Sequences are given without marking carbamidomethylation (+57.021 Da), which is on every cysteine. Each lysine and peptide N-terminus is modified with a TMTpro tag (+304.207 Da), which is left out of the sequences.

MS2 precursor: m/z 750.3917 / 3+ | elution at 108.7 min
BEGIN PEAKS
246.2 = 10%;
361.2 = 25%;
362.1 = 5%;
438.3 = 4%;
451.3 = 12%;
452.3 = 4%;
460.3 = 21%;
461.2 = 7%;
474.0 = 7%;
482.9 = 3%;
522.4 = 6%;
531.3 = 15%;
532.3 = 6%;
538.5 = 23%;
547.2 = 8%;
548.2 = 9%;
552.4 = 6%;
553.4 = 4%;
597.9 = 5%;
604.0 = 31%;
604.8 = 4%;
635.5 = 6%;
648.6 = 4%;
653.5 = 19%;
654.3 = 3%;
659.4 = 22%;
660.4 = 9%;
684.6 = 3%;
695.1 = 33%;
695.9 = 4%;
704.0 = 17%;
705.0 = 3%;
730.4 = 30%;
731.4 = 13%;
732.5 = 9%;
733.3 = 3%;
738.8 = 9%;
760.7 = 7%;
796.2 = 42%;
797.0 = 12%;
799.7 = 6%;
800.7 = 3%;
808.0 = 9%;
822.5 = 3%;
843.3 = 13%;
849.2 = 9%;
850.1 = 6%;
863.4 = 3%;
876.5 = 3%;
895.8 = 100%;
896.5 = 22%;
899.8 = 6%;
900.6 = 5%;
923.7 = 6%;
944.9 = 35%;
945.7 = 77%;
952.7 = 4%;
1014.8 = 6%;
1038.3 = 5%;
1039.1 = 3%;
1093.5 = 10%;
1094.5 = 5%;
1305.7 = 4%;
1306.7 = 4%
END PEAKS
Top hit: NEEDATELVTLAQAVN[Deamidated]AR
Chance of being right: 90%
Modifications: deamidation on N16; Formula: C88[13C]7H158N24[15N]2O36; Explained intensity: 59%; Backbone bonds with an ion: 12 of 17; Protein match: Ubiquitin-like modifier-activating enzyme 1 (Uba1, Q5U300); Neutral mass: 2248.153 Da
Ions assigned:
m/z 895.8: b(14)++
m/z 796.2: b(12)++
m/z 944.9: b(15)++
m/z 695.1: b(10)-H2O++
m/z 604.0: b(8)++
m/z 730.4: y(7)
m/z 361.2: y(3)
m/z 659.4: y(6)
m/z 460.3: y(4)
m/z 653.5: b(9)++
m/z 704.0: b(10)++
m/z 531.3: y(5)
m/z 731.4: y(7) M+1
m/z 1093.5: b(7)
m/z 246.2: y(2)
m/z 548.2: b(2)
m/z 547.2: b(7)++
m/z 461.2: y(4) M+1
m/z 522.4: y(10)++
m/z 532.3: y(5) M+1
m/z 1094.5: b(7) M+1
m/z 362.1: y(3) M+1
m/z 1306.7: b(9) M+1
m/z 1305.7: b(9)
m/z 863.4: b(5)

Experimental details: The material is from Rattus norvegicus. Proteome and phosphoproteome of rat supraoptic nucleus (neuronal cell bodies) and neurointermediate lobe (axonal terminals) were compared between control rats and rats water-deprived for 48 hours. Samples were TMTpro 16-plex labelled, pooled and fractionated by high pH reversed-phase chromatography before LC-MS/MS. Experimental condition: strain: Sprague Dawley; material: supraoptic nucleus (neuronal cell bodies); group: treatments mixed within TMT plex: control and 48 h water deprivation; fraction: 13. The protein sample was treated with trypsin for digestion. Acquisition: CID on Orbitrap Fusion Lumos. Expect fragment mass errors of up to 0.5 m/z.